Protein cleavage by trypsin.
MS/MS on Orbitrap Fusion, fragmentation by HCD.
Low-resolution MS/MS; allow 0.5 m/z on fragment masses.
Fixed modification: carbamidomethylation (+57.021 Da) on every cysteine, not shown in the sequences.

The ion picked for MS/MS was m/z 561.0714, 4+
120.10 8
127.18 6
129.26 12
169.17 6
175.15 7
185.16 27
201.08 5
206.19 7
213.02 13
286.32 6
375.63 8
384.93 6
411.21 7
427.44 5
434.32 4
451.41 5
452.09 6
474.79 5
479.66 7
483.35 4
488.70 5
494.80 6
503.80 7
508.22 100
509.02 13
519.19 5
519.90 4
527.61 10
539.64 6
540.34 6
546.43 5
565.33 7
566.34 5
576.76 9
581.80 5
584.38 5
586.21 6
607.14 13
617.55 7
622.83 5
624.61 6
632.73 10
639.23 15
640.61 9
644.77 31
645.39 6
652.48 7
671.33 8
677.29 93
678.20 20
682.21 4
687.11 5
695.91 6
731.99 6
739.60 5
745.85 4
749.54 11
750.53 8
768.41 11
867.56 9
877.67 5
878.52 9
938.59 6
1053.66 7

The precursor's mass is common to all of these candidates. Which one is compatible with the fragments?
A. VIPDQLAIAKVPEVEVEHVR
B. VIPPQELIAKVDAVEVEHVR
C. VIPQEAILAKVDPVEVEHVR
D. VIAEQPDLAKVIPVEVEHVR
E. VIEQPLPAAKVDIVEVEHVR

B.

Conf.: very strong
Ions assigned:
y(1): 175.15
a(2): 185.16
b(2): 213.02
y(3): 411.21
y(9)^2+: 527.61
y(4): 540.34
y(10)^2+: 576.76
y(5): 639.23
y(11)^2+: 640.61
y(17)^3+: 644.77
b(12)^2+: 652.48
y(18)^3+: 677.29
a(7): 749.54
y(6): 768.41
y(7): 867.56
y(8): 938.59
y(9): 1053.66